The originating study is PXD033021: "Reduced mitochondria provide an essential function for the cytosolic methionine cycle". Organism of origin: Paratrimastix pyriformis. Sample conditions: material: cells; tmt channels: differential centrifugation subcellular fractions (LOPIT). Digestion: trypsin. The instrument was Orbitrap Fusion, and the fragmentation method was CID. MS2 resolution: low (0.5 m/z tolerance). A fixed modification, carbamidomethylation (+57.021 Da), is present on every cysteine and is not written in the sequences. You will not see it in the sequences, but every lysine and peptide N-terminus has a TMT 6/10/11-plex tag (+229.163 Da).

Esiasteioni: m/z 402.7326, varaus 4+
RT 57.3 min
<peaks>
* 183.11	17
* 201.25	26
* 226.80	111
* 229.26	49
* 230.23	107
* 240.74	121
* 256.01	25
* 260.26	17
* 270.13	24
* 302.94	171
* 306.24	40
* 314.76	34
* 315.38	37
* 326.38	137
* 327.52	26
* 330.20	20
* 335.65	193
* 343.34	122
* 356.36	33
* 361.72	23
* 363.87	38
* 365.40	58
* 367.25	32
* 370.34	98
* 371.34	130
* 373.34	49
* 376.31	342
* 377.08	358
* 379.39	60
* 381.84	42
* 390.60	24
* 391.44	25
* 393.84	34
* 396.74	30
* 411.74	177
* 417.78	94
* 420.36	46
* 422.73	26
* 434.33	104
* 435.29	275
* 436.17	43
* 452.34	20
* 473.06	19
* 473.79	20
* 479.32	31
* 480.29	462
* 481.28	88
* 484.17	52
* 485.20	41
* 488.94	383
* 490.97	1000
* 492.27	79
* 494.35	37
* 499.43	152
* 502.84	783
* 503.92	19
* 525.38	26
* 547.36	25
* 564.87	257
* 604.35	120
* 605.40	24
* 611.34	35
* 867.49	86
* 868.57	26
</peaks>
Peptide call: IHMQGAHLDK (prob. 0.99)
Modifications: only the fixed ones; Theoretical neutral mass: 1606.9019 Da; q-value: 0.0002; Protein: Nicotinic receptor-associated protein 1 (PAPYR_5258, A0ABQ8UIB4); Residues: 131-140
Assigned peaks: b2(2+) at 240.74, y3(2+) at 302.94, b7(3+) at 335.65, b1 at 343.34, b4(2+) at 370.34, y4(2+) at 371.34, y1 at 376.31, y8(3+) at 377.08, b9(3+) at 411.74, b6(2+) at 434.33, y6(2+) at 435.29, a2 at 452.34, b2 at 480.29, b2 isotope at 481.28, y7(2+) at 499.43, b7(2+) at 502.84, y8(2+) at 564.87, y3 at 604.35, y3 isotope at 605.40, b3 at 611.34, b6 at 867.49, b6 isotope at 868.57